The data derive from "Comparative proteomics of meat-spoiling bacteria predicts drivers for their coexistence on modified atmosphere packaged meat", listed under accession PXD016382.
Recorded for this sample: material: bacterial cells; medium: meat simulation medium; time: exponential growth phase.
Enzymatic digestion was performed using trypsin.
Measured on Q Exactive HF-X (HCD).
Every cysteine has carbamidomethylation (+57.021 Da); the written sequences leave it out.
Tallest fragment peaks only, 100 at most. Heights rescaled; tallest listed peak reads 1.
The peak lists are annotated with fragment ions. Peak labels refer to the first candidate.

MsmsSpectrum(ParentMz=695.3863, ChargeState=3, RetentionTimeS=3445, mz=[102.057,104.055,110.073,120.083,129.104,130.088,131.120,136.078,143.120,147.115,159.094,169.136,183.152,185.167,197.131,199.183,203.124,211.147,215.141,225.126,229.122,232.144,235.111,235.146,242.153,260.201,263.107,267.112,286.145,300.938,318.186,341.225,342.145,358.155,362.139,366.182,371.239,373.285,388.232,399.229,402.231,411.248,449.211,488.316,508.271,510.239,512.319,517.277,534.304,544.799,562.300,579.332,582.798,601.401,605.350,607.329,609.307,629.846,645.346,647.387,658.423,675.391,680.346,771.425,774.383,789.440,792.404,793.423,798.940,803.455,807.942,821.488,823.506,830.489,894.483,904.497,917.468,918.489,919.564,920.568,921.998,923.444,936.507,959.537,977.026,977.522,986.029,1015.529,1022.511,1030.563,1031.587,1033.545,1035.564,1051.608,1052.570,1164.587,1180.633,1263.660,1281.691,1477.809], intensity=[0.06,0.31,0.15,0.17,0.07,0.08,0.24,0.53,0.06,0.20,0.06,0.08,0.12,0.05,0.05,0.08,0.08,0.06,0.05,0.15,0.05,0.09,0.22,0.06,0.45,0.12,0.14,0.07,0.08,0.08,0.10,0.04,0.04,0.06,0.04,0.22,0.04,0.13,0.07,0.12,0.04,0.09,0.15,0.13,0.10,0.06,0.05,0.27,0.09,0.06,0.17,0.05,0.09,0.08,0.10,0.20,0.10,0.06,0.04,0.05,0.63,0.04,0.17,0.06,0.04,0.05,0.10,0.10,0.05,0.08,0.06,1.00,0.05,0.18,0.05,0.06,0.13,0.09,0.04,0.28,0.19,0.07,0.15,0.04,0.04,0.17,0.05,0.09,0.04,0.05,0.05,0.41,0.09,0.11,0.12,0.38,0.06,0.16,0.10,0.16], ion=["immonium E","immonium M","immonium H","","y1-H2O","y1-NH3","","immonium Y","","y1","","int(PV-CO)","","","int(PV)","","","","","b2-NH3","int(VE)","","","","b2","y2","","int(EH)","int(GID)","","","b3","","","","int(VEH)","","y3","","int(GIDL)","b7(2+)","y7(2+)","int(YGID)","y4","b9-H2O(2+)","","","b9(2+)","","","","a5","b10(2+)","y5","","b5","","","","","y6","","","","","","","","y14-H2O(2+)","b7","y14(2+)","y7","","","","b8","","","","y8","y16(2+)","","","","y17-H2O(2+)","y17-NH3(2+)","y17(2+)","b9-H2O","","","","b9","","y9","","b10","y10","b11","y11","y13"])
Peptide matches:
* IQVEHPVTEMVYGIDLIK 0.99
Molecular formula: C95H154N22O28S
Theoretical neutral mass: 2083.1024 Da
Mass error: +16.6 ppm
Bond coverage: 16 of 17
Protein match: Biotin carboxylase (accC, A0A2X0Q9Z0)
Protein positions: 294-311